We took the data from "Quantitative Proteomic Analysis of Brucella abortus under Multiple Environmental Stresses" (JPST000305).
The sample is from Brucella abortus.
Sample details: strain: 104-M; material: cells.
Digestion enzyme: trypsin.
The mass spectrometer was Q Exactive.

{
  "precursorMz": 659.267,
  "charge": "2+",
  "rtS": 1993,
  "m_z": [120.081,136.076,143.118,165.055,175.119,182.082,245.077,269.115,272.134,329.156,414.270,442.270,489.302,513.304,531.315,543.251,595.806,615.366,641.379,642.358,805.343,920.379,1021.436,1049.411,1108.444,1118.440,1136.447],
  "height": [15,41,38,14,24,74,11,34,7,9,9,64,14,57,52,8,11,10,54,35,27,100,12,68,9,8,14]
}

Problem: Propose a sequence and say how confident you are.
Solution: RQEEDFDESY [almost certain]

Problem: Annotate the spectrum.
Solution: 120.08 -> immonium F | 136.08 -> immonium Y | 182.08 -> y1 | 245.08 -> ED internal | 269.12 -> y2 | 543.25 -> b4 | 805.34 -> b6 | 920.38 -> b7 | 1049.41 -> b8 | 1118.44 -> b9-H2O | 1136.45 -> b9

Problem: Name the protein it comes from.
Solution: NYN domain-containing protein (BruAb1_0666, Q57E93), residues 182 to 191.